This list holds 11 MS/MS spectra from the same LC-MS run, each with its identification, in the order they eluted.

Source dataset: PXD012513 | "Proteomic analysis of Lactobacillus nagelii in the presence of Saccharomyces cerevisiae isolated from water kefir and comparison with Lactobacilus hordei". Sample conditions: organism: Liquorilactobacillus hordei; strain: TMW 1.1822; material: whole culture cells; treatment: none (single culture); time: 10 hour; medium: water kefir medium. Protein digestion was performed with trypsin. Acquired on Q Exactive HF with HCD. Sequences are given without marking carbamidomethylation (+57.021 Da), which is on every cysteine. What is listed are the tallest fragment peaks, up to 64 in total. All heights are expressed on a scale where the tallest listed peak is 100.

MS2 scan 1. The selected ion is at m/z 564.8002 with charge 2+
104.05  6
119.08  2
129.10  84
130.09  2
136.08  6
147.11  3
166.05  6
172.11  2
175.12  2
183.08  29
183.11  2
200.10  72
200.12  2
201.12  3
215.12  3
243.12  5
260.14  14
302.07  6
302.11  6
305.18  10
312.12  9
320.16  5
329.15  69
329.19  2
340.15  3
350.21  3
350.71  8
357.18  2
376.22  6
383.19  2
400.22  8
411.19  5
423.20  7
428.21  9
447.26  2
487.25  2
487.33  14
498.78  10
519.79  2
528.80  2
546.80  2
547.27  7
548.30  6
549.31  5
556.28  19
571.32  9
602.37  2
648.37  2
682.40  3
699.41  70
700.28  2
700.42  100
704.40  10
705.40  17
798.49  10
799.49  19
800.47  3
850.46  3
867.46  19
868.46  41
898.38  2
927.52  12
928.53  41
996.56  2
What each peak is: 147.11 y1 +K, 305.18 y3 +TG, 376.22 y4 +A, 447.26 y5 +A, 548.30 y6 +T, 704.40 y8 +GV, 867.46 y9 +Y, 260.14 b2 +MK, 423.20 b3 +Y, 129.10 y1-H2O, 130.09 y1-NH3, 243.12 b2-NH3, 104.05 imm M, 136.08 imm Y, 705.40 y8 M+1, 868.46 y9 M+1
Sequence: MKYGVTAATGK as its M+2 isotope
Match confidence: 90%

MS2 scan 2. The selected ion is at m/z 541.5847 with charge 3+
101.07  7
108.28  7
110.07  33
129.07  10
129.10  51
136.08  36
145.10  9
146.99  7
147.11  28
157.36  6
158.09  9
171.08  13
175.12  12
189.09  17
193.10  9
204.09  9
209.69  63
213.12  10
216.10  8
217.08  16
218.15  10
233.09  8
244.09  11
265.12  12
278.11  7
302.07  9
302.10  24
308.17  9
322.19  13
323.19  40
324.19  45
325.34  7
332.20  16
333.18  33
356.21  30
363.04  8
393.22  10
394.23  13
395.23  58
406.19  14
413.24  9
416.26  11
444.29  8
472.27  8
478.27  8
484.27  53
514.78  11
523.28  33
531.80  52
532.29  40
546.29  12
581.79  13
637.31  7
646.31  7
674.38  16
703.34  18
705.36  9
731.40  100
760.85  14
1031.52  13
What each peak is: 147.11 y1 +K, 218.15 y2 +A, 546.29 y5 +EAQ, 674.38 y6 +K, 1031.52 y9 +EEV, 581.79 y10^2 +M, 646.31 y11^2 +E, 703.34 y12^2 +N, 760.85 y13^2 +D, 217.08 b2 +TD, 129.10 y1-H2O, 637.31 y11-H2O^2, 189.09 a2, 101.07 imm Q
Sequence: TDNEMEEVKEAQAK as its M+1 isotope
Match confidence: 90%

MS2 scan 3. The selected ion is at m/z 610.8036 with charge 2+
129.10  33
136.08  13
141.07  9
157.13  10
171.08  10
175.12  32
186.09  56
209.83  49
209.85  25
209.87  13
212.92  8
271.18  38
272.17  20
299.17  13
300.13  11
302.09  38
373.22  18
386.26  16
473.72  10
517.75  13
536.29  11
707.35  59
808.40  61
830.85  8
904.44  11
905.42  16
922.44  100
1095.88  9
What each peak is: 175.12 y1 +R, 272.17 y2 +P, 373.22 y3 +T, 536.29 y4 +Y, 707.35 y6 +GN, 808.40 y7 +T, 922.44 y8 +N, 186.09 b3 +GGA, 299.17 b4 +I, 905.42 y8-NH3, 271.18 a4, 136.08 imm Y
Sequence: GGAINTGNYTPR
Match confidence: 99%

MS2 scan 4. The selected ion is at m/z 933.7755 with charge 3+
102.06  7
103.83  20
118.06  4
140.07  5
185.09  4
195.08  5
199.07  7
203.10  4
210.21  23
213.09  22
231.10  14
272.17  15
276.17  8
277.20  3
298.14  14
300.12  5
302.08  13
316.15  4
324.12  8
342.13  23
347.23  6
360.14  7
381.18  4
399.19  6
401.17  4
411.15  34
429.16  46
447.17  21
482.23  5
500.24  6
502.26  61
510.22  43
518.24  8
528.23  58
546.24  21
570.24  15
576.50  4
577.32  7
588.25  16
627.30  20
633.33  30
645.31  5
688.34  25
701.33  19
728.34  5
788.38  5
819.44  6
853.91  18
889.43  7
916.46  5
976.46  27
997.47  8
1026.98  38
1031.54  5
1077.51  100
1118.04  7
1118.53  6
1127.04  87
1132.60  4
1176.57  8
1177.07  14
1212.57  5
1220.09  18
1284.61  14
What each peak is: 276.17 y2 +TR, 502.26 y4 +PE, 688.34 y5 +W, 1031.54 y8 +SQK, 853.91 y15^2, 889.43 y16^2 +A, 976.46 y18^2 +SS, 1026.98 y19^2 +T, 1077.51 y20^2 +T, 1127.04 y21^2 +V, 1176.57 y22^2 +V, 1220.09 y23^2 +S, 1284.61 y24^2 +E, 231.10 b2 +ET, 360.14 b3 +E, 447.17 b4 +S, 546.24 b5 +V, 645.31 b6 +V, 701.33 y12-NH3^2, 1118.04 y21-H2O^2, 1118.53 y21-NH3^2, 213.09 b2-H2O, 342.13 b3-H2O, 429.16 b4-H2O, 528.23 b5-H2O, 627.30 b6-H2O, 728.34 b7-H2O, 102.06 a1, 203.10 a2, 518.24 a5, 298.14 int. ESV-H2O, 316.15 int. ESV, 1177.07 y22^2 M+1
Sequence: ETESVVTTSSASNSSQATSQKWPETR as its M+1 isotope
Match confidence: 99%

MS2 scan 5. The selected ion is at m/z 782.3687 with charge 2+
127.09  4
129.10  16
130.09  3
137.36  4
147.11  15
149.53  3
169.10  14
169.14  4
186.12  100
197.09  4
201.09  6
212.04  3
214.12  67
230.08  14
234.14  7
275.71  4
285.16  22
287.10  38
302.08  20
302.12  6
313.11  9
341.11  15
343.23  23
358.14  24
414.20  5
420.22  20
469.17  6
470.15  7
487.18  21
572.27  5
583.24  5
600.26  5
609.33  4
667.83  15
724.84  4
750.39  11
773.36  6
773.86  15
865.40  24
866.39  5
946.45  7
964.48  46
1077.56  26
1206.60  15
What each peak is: 147.11 y1 +K, 234.14 y2 +S, 420.22 y3 +W, 750.39 y6 +SKD, 865.40 y7 +N[Deamidated], 964.48 y8 +V, 1077.56 y9 +I, 1206.60 y10 +E, 667.83 y12^2 +GA, 230.08 b2 +DN, 287.10 b3 +G, 358.14 b4 +A, 487.18 b5 +E, 600.26 b6 +I, 129.10 y1-H2O, 130.09 y1-NH3, 946.45 y8-H2O, 341.11 b4-NH3, 469.17 b5-H2O, 470.15 b5-NH3, 583.24 b6-NH3, 572.27 a6, 773.36 parent-H2O^2, 773.86 parent-NH3^2, 201.09 int. AE
Sequence: DNGAEIVN[Deamidated]SKDWSK
Match confidence: 98%

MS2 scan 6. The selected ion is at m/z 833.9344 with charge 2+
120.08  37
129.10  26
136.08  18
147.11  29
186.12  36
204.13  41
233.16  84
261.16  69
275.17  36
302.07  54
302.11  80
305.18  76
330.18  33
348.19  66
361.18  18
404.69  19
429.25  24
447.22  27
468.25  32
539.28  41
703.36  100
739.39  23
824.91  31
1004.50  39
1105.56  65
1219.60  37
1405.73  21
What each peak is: 147.11 y1 +K, 204.13 y2 +G, 305.18 y3 +T, 468.25 y4 +Y, 539.28 y5 +A, 739.39 y7 +TV, 1004.50 y10 +GHA, 1105.56 y11 +T, 1219.60 y12 +N, 1405.73 y14 +SV, 703.36 y14^2, 261.16 b2 +LF, 348.19 b3 +S, 129.10 y1-H2O, 186.12 y2-H2O, 330.18 b3-H2O, 429.25 b4-H2O, 233.16 a2, 824.91 parent-NH3^2, 120.08 imm F, 136.08 imm Y
Sequence: LFSVNTGHATVAYTGK as its M+1 isotope
Match confidence: 99%

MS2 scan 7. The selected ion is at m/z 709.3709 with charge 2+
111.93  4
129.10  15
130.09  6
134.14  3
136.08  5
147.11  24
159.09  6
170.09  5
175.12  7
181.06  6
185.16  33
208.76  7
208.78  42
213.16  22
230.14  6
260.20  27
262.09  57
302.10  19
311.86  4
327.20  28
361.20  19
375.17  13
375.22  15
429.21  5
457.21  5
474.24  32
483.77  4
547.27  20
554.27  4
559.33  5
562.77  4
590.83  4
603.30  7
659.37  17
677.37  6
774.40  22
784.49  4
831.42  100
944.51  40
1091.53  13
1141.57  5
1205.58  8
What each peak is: 147.11 y1 +K, 260.20 y2 +L, 375.22 y3 +D, 659.37 y6 +GNI, 774.40 y7 +N[Deamidated], 831.42 y8 +G, 944.51 y9 +I, 1091.53 y10 +M[Oxidation], 1205.58 y11 +N, 603.30 y11^2, 213.16 b2 +IV, 327.20 b3 +N, 474.24 b4 +M[Oxidation], 129.10 y1-H2O, 130.09 y1-NH3, 457.21 b4-NH3, 185.16 a2, 677.37 parent-CH4SO^2, 262.09 int. NM[Oxidation], 375.17 int. NM[Oxidation]I
Sequence: IVNM[Oxidation]IGN[Deamidated]GNIDLK
Match confidence: 99%

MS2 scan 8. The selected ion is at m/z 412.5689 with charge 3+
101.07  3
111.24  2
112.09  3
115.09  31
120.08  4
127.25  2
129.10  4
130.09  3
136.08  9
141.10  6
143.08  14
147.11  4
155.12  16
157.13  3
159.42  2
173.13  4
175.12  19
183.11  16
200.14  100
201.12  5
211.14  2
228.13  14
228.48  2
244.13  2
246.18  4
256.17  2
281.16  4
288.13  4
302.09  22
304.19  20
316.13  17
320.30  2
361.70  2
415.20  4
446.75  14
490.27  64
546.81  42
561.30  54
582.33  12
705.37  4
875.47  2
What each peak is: 175.12 y1 +R, 304.19 y4^2 +YIR, 361.70 y5^2 +D, 446.75 y7^2 +GL, 490.27 y8^2 +S, 546.81 y9^2 +L, 582.33 y10^2 +A, 143.08 b2 +AA, 256.17 b3 +L, 705.37 y5-NH3, 115.09 a2, 173.13 int. LS-CO, 183.11 int. LS-H2O, 201.12 int. LS, 112.09 imm R-NH3, 136.08 imm Y
Sequence: AALSGLDYIRR as its M+1 isotope
Match confidence: 99%

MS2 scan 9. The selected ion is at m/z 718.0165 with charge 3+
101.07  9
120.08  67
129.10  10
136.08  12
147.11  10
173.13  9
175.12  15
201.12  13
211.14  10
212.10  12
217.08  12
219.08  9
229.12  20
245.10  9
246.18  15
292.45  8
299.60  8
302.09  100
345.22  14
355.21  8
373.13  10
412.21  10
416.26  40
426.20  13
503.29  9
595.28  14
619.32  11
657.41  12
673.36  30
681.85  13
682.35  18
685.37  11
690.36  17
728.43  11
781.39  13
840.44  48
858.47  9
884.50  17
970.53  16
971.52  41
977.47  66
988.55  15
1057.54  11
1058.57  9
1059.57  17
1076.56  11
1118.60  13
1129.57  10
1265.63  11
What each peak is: 147.11 y1 +K, 355.21 y3 +HA, 619.32 y5 +TY, 690.36 y6 +A, 977.47 y9 +SEA, 1076.56 y10 +V, 229.12 b2 +ID, 129.10 y1-H2O, 201.12 a2, 373.13 int. DEQ, 101.07 imm Q, 120.08 imm F, 136.08 imm Y
Sequence: IDEQNFAGSLVSEAATYHAK as its M+1 isotope
Match confidence: 90%

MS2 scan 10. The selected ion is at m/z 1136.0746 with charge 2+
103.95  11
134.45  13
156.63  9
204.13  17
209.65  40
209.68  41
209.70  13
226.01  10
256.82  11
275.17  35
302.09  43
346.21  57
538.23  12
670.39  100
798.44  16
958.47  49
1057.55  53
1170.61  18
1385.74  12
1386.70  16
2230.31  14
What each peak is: 204.13 y2 +GK, 275.17 y3 +A, 346.21 y4 +A, 670.39 y7 +PNI, 798.44 y9 +GA, 958.47 y10 +C, 1057.55 y11 +V, 1170.61 y12 +I, 1385.74 y14 +SQ
Sequence: VDIGEEELSQIVCGAPNIAAGK as its M+1 isotope
Match confidence: 90%

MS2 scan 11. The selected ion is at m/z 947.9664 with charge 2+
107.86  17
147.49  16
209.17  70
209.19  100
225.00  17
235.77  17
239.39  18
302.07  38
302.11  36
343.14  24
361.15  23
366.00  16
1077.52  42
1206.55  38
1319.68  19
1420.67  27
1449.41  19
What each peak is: 1077.52 y9, 1206.55 y10 +E, 1420.67 y12 +TI, 361.15 b4, 343.14 b4-H2O
Sequence: AGMTITIEPMINMGTWK as its M+1 isotope
Match confidence: 90%